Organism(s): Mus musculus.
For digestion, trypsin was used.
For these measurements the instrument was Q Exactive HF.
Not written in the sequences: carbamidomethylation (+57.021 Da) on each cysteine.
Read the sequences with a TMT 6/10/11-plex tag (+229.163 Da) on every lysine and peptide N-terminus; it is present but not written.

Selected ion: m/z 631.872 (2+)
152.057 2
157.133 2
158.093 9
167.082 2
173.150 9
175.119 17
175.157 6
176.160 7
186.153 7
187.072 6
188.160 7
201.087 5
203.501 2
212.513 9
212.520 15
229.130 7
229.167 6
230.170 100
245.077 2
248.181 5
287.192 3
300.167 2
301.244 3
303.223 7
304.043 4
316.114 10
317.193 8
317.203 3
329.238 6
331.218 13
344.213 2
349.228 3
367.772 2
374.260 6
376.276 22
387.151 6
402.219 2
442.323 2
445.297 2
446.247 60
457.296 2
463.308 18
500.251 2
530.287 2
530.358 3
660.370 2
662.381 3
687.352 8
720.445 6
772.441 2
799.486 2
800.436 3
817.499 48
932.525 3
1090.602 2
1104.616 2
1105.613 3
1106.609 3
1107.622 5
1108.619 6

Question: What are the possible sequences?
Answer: TDPSGLSK
Certainty: 99%

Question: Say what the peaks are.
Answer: 376.28 -> y1, 463.31 -> y2, 720.45 -> y5, 817.50 -> y6, 932.53 -> y7, 331.22 -> b1, 446.25 -> b2, 687.35 -> b5, 800.44 -> b6, 445.30 -> y2-H2O, 799.49 -> y6-H2O, 303.22 -> a1, 772.44 -> a6, 230.17 -> intact tag

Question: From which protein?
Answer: CD166 antigen (Alcam, Q61490), residues 424 to 431.